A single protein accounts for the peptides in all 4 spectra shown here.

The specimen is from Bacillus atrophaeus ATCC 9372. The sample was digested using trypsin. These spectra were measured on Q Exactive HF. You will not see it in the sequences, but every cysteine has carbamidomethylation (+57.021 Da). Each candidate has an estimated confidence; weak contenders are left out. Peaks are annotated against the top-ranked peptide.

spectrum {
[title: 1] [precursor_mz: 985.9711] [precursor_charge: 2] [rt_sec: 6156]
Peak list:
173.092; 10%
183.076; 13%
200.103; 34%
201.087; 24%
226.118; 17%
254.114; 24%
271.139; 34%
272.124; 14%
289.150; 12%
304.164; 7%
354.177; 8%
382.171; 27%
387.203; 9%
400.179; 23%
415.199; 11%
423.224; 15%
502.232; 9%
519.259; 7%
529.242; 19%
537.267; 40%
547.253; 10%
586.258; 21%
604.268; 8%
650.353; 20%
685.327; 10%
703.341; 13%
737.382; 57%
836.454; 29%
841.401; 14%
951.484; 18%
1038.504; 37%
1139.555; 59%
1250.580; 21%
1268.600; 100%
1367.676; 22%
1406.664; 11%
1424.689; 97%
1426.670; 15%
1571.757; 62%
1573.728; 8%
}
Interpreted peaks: 1268.600 -> y11, 1424.689 -> y13, 1571.757 -> y14, 1139.555 -> y10, 737.382 -> y6, 537.267 -> y4, 1038.504 -> y9, 271.139 -> int AAQ, 200.103 -> int AQ, 836.454 -> y7, 382.171 -> b4-H2O, 254.114 -> b3-H2O, 201.087 -> b2, 400.179 -> b4, 1367.676 -> y12, 586.258 -> b6-H2O, 1250.580 -> y11-H2O, 650.353 -> y5, 529.242 -> b5-H2O, 951.484 -> y8, 423.224 -> y3, 272.124 -> b3, 841.401 -> y15-H2O++, 183.076 -> b2-H2O, 703.341 -> b7, 1406.664 -> y13-H2O, 547.253 -> b5, 173.092 -> a2, 685.327 -> b7-H2O, 604.268 -> b6, 519.259 -> y4-H2O, 304.164 -> int FGV
Top hit: EAAQFGVETSDVSLNFEK
Confidence in the match: very strong
Alternatives: none in contention

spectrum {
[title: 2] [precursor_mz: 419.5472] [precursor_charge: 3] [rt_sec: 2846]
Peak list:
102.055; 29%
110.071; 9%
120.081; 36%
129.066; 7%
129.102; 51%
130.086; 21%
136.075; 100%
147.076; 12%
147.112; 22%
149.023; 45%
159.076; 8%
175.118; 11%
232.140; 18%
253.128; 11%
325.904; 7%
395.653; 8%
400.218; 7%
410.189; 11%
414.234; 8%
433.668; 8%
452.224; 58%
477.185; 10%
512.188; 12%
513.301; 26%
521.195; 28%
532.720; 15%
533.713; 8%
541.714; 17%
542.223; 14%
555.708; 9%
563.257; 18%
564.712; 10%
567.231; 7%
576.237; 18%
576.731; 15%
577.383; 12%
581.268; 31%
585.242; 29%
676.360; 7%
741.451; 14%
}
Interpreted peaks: 136.075 -> immonium Y, 452.224 -> y4, 581.268 -> y5, 102.055 -> immonium E, 513.301 -> b5, 563.257 -> y5-H2O, 232.140 -> y2, 175.118 -> y1, 414.234 -> b4, 676.360 -> b6
Top hit: GKIDVYEGYGR
Confidence in the match: very strong
Alternatives: none in contention

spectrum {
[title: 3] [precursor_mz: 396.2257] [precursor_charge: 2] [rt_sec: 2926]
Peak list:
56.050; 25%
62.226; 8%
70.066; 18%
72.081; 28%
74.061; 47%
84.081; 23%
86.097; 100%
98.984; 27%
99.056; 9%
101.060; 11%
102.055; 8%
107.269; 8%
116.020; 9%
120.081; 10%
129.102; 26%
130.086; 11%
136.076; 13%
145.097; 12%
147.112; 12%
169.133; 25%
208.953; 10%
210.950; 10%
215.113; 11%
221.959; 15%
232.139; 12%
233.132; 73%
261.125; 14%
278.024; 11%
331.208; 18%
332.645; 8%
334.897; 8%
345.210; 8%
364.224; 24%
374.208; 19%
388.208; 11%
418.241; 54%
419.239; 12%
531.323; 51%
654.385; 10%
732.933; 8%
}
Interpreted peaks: 86.097 -> immonium L/I, 233.132 -> a2, 418.241 -> y4, 531.323 -> y5, 72.081 -> immonium V, 364.224 -> precursor-CH4SO++, 374.208 -> b3, 331.208 -> y3, 261.125 -> b2, 232.139 -> y2, 215.113 -> y2-NH3
Top hit: M[+15.9949]LISVGR
Confidence in the match: very strong
Alternatives: none in contention

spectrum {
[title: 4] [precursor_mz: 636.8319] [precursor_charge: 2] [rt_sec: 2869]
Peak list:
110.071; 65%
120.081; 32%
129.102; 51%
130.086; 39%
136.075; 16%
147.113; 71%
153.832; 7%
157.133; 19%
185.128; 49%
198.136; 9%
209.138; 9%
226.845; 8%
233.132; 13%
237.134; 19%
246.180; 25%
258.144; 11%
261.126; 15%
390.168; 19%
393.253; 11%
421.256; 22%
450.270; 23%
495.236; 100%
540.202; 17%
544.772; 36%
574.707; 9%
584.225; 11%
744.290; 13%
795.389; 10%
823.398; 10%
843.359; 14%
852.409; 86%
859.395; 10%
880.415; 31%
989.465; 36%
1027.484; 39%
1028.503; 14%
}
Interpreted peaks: 495.236 -> y9++, 852.409 -> y8, 147.113 -> y1, 110.071 -> immonium H, 129.102 -> y1-H2O, 185.128 -> b2, 130.086 -> y1-NH3, 1027.484 -> b10, 544.772 -> y10++, 989.465 -> y9, 120.081 -> immonium F, 880.415 -> b9, 246.180 -> y2, 450.270 -> y4, 421.256 -> b4, 157.133 -> a2, 237.134 -> int VH, 393.253 -> y3, 823.398 -> b8, 795.389 -> y7, 209.138 -> int VH-CO
Top hit: ALVHGETDGFVK
Confidence in the match: very strong
Alternatives: none in contention

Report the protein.
Dihydrolipoyl dehydrogenase (BATR1942_10335, A0ABN3ZAN1).

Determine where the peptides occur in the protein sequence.
EAAQFGVETSDVSLNFEK (65-82), GKIDVYEGYGR (105-115), MLISVGR (274-280), ALVHGETDGFVK (394-405).

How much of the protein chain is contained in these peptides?
A total of 48 of 473 residues (10%).